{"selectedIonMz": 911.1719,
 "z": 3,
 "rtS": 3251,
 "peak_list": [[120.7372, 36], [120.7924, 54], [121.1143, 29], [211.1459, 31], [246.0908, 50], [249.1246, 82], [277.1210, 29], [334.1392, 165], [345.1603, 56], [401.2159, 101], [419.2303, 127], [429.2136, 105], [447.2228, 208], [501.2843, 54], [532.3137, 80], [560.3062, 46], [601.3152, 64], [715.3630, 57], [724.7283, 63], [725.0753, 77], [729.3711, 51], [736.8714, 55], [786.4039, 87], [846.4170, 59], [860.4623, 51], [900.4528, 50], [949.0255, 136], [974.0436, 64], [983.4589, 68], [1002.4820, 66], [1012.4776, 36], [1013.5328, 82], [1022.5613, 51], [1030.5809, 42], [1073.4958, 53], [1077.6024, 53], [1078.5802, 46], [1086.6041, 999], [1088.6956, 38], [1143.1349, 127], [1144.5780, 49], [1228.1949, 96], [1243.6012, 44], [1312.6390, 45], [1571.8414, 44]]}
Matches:
* EFGLIPEIIGRLPVLTHMNPLDEK (90%)
Formula: C125H203N31O35S
Precursor error: +5.9 ppm
Share of listed intensity explained: 63%
Bonds covered: 9 of 23
Protein: ATP-dependent Clp protease ATP-binding subunit ClpX (clpX, F0RD58)
Taxon: Cellulophaga lytica
Neutral mass: 2730.494 Da
Order taken from the database: E1-F2, P6-E7, G10-T16, H17-M18, P20-K24
Peak labels:
- 211.1459: int IP
- 246.0908: int MN
- 249.1246: a2+
- 277.1210: b2+
- 334.1392: b3+
- 419.2303: a4+
- 429.2136: b4-H2O+
- 447.2228: b4+
- 532.3137: a5+
- 560.3062: b5+
- 601.3152: y5+
- 715.3630: y6+
- 786.4039: b7+
- 860.4623: y15++
- 983.4589: y8+
- 1077.6024: y19-H2O++
- 1086.6041: y19++
- 1143.1349: y20++
- 1228.1949: y22++

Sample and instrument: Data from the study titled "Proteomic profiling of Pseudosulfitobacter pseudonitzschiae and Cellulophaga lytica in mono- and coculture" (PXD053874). Organisms in this study: Cellulophaga lytica and Pseudosulfitobacter pseudonitzschiae. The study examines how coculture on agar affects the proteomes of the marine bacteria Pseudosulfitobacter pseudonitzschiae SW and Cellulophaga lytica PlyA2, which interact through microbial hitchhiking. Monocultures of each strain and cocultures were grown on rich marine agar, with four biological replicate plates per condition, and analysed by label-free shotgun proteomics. Sample conditions: material: cells from agar colonies; medium: RMAR agar (1.2% agar). Peptides were produced with trypsin as the protease. Setup: Orbitrap Exploris 480, HCD.